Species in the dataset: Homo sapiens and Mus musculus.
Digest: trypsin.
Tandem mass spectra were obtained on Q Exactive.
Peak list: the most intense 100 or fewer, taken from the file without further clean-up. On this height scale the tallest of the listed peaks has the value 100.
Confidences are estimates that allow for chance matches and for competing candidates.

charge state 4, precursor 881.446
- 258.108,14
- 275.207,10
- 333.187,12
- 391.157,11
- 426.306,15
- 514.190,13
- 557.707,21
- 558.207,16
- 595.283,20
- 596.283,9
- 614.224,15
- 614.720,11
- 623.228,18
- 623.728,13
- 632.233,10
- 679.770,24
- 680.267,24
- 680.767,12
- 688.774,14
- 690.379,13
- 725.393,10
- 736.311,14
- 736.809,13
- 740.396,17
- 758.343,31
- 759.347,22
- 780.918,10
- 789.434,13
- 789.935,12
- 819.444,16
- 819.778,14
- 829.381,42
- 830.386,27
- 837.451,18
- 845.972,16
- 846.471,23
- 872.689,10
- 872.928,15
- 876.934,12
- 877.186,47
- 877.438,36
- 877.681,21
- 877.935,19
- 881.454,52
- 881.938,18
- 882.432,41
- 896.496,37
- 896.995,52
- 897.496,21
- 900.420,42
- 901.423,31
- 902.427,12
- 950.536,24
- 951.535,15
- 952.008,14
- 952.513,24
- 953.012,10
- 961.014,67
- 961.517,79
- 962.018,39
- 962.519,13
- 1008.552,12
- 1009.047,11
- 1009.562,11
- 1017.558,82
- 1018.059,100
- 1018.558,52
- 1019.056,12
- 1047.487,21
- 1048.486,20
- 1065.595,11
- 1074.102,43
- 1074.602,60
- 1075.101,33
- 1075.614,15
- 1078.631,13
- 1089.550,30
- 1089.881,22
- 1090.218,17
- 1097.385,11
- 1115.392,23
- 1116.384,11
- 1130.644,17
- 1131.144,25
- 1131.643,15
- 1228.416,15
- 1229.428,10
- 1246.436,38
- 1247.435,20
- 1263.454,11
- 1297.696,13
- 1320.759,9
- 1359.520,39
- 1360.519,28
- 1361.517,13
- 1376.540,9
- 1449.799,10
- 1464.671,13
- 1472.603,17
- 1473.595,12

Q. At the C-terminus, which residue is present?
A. Lysine (K)

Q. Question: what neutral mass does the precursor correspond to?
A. Multiplying (m/z − 1.00728) by 4 gives a neutral mass of 3521.755 Da.

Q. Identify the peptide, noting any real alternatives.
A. QESTTDHMDSMLLLETLQEELKLFNETAKK
Match confidence: 90%

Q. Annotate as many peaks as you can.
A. 275.207 -> y2 | 690.379 -> y6 | 837.451 -> y7 | 950.536 -> y8 | 1078.631 -> y9 | 1320.759 -> y11 | 1449.799 -> y12 | 725.393 -> y12^2 | 789.434 -> y13^2 | 845.972 -> y14^2 | 896.496 -> y15^2 | 961.014 -> y16^2 | 1017.558 -> y17^2 | 1074.102 -> y18^2 | 1130.644 -> y19^2 | 258.108 -> b2 | 1263.454 -> b11 | 632.233 -> b11^2 | 1376.540 -> b12 | 688.774 -> b12^2 | 819.444 -> y7-H2O | 780.918 -> y13-NH3^2 | 952.008 -> y16-H2O^2 | 952.513 -> y16-NH3^2 | 1008.552 -> y17-H2O^2 | 1065.595 -> y18-NH3^2 | 391.157 -> b7-H2O^2 | 514.190 -> b9-H2O^2 | 1115.392 -> b10-NH3 | 557.707 -> b10-H2O^2 | 1246.436 -> b11-NH3 | 623.228 -> b11-H2O^2 | 1359.520 -> b12-NH3 | 679.770 -> b12-H2O^2 | 1472.603 -> b13-NH3 | 736.311 -> b13-H2O^2 | 876.934 -> precursor-H2O^4 | 877.186 -> precursor-NH3^4 | 558.207 -> b10-H2O^2 iso1 | 623.728 -> b11-H2O^2 iso1 | 680.267 -> b12-H2O^2 iso1 | 680.767 -> b12-H2O^2 iso2 | 736.809 -> b13-H2O^2 iso1 | 789.935 -> y13^2 iso1 | 846.471 -> y14^2 iso1 | 877.438 -> precursor-NH3^4 iso1 | 877.681 -> precursor-NH3^4 iso2 | 877.935 -> precursor-NH3^4 iso3 | 896.995 -> y15^2 iso1 | 897.496 -> y15^2 iso2 | 951.535 -> y8 iso1 | 953.012 -> y16-NH3^2 iso1 | 961.517 -> y16^2 iso1 | 962.018 -> y16^2 iso2 | 962.519 -> y16^2 iso3 | 1009.047 -> y17-H2O^2 iso1 | 1018.059 -> y17^2 iso1 | 1018.558 -> y17^2 iso2 | 1019.056 -> y17^2 iso3 | 1074.602 -> y18^2 iso1 | 1075.101 -> y18^2 iso2 | 1131.144 -> y19^2 iso1 | 1131.643 -> y19^2 iso2 | 1247.435 -> b11-NH3 iso1 | 1360.519 -> b12-NH3 iso1 | 1361.517 -> b12-NH3 iso2 | 1473.595 -> b13-NH3 iso1

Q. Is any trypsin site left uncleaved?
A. n = 2; after K22 and K29.

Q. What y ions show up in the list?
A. y2, y6, y7, y8, y9, y11, y12, y13, y14, y15, y16, y17, y18 and y19.

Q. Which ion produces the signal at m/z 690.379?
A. The peak at m/z 690.379 comes from y6, that is, the last 6 residues (NETAKK), charge 1+.

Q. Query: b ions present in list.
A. b2, b11 and b12.